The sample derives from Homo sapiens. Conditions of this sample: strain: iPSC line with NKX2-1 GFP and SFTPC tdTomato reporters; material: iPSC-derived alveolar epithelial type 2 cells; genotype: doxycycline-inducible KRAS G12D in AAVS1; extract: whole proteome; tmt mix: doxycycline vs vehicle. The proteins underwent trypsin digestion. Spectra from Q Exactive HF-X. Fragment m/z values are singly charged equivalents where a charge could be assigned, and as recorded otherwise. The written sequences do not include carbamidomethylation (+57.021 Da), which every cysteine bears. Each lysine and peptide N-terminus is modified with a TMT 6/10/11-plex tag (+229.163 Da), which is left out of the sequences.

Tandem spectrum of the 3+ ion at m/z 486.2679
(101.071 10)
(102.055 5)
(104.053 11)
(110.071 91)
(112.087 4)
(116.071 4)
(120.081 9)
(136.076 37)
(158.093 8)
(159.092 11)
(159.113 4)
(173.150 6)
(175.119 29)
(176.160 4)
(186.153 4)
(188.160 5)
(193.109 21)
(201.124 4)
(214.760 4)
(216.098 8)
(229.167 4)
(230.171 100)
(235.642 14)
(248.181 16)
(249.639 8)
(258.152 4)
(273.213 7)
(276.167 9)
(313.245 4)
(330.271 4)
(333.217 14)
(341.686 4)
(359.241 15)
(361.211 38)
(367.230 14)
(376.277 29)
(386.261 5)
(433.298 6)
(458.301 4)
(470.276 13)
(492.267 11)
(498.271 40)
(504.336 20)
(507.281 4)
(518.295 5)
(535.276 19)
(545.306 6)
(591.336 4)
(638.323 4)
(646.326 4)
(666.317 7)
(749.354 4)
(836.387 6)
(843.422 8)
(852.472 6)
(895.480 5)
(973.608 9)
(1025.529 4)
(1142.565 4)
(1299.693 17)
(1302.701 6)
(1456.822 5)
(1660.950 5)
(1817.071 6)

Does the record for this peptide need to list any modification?
The answer is no.

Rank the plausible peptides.
MSSMTSVQK - confident

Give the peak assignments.
y1 at 376.277, y2 at 504.336, b1 at 361.211, b3 at 535.276, b4 at 666.317, b5-H2O at 749.354, b6-H2O at 836.387, a1 at 333.217, a3 at 507.281, a4 at 638.323, imm(Q) at 101.071, imm(M) at 104.053, cleaved tag at 230.171

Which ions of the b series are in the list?
b1, b3 and b4.

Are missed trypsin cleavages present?
It has none.